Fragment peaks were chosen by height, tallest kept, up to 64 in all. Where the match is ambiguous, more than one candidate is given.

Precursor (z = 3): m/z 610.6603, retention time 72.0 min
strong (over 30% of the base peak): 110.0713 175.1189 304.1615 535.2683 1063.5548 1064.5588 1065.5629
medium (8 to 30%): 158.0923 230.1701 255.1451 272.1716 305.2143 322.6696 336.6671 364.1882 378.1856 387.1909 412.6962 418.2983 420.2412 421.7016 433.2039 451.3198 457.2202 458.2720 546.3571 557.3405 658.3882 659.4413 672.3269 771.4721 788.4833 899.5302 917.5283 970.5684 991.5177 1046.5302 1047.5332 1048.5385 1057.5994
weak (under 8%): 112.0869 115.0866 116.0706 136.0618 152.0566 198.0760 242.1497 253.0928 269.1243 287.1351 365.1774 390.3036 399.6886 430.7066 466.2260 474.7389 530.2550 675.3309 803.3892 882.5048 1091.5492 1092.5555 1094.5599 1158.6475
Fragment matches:
mz,ion
110.0713,imm(H)
112.0869,imm(R-NH3)
158.0923,y1-NH3
175.1189,y1
242.1497,int QL
253.0928,int DH
255.1451,y2-NH3
269.1243,int SAQ-H2O
272.1716,y2
287.1351,int SAQ
305.2143,tag ion
336.6671,b3^2+
378.1856,b4-H2O^2+
387.1909,b4^2+
420.2412,b1
421.7016,b5-H2O^2+
430.7066,b5^2+
457.2202,b6-H2O^2+
458.2720,y4
466.2260,b6^2+
530.2550,b7^2+
535.2683,b2
557.3405,y5
658.3882,y6
672.3269,b3
771.4721,y7
882.5048,y8-NH3
899.5302,y8
970.5684,y9
1057.5994,y10
1158.6475,y11
Interpretation: (tmtpro)-DDHTSAQLTVSVPR
Probability: 0.99
Mods: a TMTpro tag on the N-terminus
Molecular formula: C71[13C]7H129N21[15N]2O27
Explained intensity: 44%
Cleavages seen: 12 of 13
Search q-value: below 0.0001
Protein match: Obscurin (OBSCN, Q5VST9)
Position in protein: 1884-1897
Measured neutral mass: 1828.959 Da
Likely co-fragmented peptide: (tmtpro)-LQLEEER/2 at m/z 610.84, with y2 304.1615, y3 433.2039, b2 546.3571, b3 659.4413, y5 675.3309, b4 788.4833, y6 803.3892, b5 917.5283

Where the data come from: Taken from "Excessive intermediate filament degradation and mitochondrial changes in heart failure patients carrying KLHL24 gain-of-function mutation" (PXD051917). Sample organism: Homo sapiens. Proteolysis was carried out with trypsin. Precursors were fragmented using HCD; instrument: Orbitrap Exploris 480.